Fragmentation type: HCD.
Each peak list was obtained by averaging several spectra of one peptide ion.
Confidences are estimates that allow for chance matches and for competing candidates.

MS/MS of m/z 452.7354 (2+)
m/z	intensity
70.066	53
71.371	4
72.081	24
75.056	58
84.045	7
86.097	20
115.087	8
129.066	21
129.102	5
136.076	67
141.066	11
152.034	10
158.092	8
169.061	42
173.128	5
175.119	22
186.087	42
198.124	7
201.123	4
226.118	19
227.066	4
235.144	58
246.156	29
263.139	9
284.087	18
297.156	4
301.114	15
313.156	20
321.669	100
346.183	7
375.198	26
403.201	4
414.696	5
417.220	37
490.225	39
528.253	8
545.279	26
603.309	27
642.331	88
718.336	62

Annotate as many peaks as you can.
70.066: Imm-P
72.081: Imm-V
84.045: Imm-Q-NH3
129.066: int(AG)
136.076: Imm-Y
158.092: y1-NH3
175.119: y1
198.124: int(PQ-CO)
226.118: int(PQ)
235.144: a2
263.139: b2
297.156: int(PQA)
313.156: y6-NH3++
321.669: y6++
346.183: y3
403.201: y7++
417.220: y4
528.253: y5-NH3
545.279: y5
642.331: y6

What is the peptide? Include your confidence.
VYPQAGNR
How sure: firm, 99%

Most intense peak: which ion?
The ion y6++ accounts for m/z 321.669: the last 6 residues (PQAGNR), charge 2+.

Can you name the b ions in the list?
b2.

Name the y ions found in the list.
y1, y3, y4, y5, y6 and y7.